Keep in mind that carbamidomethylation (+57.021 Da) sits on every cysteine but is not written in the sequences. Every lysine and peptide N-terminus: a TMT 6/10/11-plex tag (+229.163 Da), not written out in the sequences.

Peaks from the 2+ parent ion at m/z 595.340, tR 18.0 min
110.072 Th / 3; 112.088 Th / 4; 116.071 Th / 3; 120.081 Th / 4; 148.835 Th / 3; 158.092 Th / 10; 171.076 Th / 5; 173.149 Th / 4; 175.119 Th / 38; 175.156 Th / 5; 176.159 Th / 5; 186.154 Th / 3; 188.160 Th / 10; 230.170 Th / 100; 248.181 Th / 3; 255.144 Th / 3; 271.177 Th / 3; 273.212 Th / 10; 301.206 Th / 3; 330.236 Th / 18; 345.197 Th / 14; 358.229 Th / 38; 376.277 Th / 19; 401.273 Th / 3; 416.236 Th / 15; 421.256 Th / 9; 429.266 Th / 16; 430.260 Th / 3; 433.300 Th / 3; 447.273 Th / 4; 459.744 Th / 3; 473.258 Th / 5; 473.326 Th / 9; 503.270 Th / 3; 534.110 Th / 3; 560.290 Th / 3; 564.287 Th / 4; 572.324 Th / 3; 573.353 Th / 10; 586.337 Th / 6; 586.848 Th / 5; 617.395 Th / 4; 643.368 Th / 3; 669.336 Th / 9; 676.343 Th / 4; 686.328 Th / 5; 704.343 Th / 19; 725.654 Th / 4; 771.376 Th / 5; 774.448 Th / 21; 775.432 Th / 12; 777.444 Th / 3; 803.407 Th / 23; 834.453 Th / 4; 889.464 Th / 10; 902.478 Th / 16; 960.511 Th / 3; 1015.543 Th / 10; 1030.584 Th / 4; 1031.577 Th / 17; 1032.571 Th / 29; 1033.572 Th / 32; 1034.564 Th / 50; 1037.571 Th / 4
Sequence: ADGSGSVVLR (confidence 0.99)
Theoretical neutral mass: 1188.6665 Da
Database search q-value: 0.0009
Order taken from the database: G5-S6
Fragment matches: {"immonium R-NH3": 112.09, "y_1-NH3": 158.09, "y_1": 175.12, "tag ion": 230.17, "y_2-NH3": 271.18, "a_1": 273.21, "b_1": 301.21, "b_2": 416.24, "b_3": 473.26, "b_4": 560.29, "prec-H2O++": 586.34, "a_6": 676.34, "b_6-H2O": 686.33, "b_6": 704.34, "y_8": 774.45, "b_7": 803.41, "y_9": 889.46, "b_8": 902.48, "b_9": 1015.54}

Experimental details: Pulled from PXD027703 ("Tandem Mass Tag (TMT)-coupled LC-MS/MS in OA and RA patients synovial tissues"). The analysed material came from Homo sapiens. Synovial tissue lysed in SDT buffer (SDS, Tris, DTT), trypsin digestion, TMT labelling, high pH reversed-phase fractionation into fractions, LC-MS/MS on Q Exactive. Sample details: run type: fraction series; material: synovial tissue; mixed groups: rheumatoid arthritis pools and osteoarthritis pools; extract: high pH reversed-phase peptide fraction. Enzyme used for proteolysis: trypsin. Mass spectrometer Q Exactive, fragmentation HCD.